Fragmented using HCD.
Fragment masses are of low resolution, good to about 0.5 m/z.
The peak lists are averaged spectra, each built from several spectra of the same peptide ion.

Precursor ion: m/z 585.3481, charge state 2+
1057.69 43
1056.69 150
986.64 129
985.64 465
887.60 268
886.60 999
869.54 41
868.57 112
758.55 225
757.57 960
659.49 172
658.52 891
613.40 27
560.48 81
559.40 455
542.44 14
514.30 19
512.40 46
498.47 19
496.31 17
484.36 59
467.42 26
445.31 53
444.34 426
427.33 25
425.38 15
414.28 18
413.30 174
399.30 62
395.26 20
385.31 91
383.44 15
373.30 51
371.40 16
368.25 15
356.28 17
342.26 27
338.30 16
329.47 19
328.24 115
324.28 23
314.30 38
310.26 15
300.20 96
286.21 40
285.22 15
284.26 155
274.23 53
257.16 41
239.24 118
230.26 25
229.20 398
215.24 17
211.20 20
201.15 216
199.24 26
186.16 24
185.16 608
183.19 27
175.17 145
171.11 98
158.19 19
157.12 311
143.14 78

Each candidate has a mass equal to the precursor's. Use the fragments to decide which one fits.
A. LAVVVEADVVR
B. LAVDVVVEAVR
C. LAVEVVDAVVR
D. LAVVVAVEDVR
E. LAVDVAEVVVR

C, sequence LAVEVVDAVVR. Matched b and y ions: 10 for A, 9 for B, 15 for C, 8 for D and 10 for E.

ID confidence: high, 99%
Peak assignments: 157.12 a2, 175.17 y1, 185.16 b2, 257.16 y2-NH3, 274.23 y2, 284.26 b3, 373.30 y3, 385.31 a4, 395.26 b4-H2O, 413.30 b4, 414.28 b4 M+1, 427.33 y4-NH3, 444.34 y4, 445.31 y4 M+1, 512.40 b5, 559.40 y5, 560.48 y5 M+1, 658.52 y6, 659.49 y6 M+1, 757.57 y7, 758.55 y7 M+1, 868.57 y8-H2O or a9, 886.60 y8, 887.60 y8 M+1, 985.64 y9, 986.64 y9 M+1, 1056.69 y10, 1057.69 y10 M+1